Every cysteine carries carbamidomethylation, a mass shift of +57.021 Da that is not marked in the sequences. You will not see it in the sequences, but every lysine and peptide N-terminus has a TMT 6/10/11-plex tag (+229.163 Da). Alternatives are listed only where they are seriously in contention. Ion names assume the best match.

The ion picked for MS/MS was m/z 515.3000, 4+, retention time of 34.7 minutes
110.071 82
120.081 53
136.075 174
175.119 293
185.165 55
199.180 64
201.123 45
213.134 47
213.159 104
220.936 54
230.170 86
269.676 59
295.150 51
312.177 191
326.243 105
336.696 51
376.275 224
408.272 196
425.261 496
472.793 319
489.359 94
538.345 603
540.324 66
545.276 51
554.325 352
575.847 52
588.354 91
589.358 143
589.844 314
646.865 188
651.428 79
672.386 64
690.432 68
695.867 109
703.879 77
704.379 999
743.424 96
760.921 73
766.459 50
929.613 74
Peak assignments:
  175.119 y1+ +R
  312.177 y2+ +H
  425.261 y3+ +I
  213.134 y3++
  538.345 y4+ +I
  269.676 y4++
  651.428 y5+ +I
  766.459 y6+ +D
  408.272 b3++ +KLD
  472.793 b4++ +E
  554.325 b5++ +Y
  589.844 b6++ +A
  646.865 b7++ +N
  704.379 b8++ +D
  760.921 b9++ +I
  295.150 y2-NH3+
  695.867 b8-NH3++
  110.071 Imm-H
  136.075 Imm-Y
  230.170 whole tag
Shortlist:
- KLDEYANDIIIHR [99%]
Modified residues: only the fixed ones
Monoisotopic mass: 2057.1675 Da
Error: +1.6 ppm
Bond coverage: 10 of 12
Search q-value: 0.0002
Taxon: Oceanidesulfovibrio marinus
Observed mass: 2057.171 Da

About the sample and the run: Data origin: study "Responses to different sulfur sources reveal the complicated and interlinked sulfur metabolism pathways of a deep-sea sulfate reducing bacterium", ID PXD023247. The material is from Oceanidesulfovibrio marinus. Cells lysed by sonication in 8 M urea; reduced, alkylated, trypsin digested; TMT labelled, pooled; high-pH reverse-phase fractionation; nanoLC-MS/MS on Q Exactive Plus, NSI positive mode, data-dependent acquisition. Conditions of this sample: run type: fraction series; strain: CS1; material: cells. Digestion protease: trypsin. Recorded with HCD fragmentation (instrument: Q Exactive Plus).